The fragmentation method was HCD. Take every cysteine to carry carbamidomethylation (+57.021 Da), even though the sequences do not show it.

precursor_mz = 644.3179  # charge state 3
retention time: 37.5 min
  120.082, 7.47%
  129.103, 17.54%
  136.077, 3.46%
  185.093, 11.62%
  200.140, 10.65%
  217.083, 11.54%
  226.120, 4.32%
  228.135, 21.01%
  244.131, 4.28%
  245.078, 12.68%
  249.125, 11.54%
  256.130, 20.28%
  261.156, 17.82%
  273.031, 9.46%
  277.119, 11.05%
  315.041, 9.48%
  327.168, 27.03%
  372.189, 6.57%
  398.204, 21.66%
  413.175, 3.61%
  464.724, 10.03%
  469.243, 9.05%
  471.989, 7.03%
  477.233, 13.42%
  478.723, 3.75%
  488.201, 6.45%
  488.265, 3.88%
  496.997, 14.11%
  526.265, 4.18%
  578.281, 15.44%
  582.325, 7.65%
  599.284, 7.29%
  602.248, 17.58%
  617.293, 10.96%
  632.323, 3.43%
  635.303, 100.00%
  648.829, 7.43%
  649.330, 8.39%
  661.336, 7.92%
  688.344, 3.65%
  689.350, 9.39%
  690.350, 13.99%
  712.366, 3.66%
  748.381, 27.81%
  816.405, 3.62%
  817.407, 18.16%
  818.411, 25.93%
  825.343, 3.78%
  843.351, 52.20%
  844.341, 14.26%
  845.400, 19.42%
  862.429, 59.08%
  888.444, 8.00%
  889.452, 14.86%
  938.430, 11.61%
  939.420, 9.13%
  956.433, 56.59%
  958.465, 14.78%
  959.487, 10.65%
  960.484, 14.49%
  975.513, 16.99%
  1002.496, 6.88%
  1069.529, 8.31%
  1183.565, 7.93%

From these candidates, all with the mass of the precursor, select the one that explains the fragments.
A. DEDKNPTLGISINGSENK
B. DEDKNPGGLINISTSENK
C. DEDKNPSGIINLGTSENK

Pick C, DEDKNPSGIINLGTSENK.

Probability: 99%
Peak assignments:
* 129.103 = y1-H2O
* 185.093 = PS internal
* 200.140 = IN-CO internal
* 217.083 = a2
* 228.135 = IN internal
* 244.131 = y2-NH3
* 245.078 = b2
* 261.156 = y2
* 372.189 = y3-H2O
* 413.175 = b8-H2O(2+)
* 477.233 = y4
* 478.723 = b9(2+)
* 488.201 = b4
* 488.265 = y9(2+)
* 526.265 = b10-H2O(2+)
* 578.281 = y5
* 582.325 = PSGIIN internal
* 602.248 = b5
* 617.293 = y6-H2O
* 635.303 = y6
* 648.829 = b12(2+)
* 649.330 = b12(2+)+i
* 748.381 = y7
* 825.343 = b8-H2O
* 843.351 = b8
* 845.400 = y8-NH3
* 862.429 = y8
* 938.430 = b9-H2O
* 939.420 = b9-NH3
* 956.433 = b9
* 975.513 = y9
* 1069.529 = b10
* 1183.565 = b11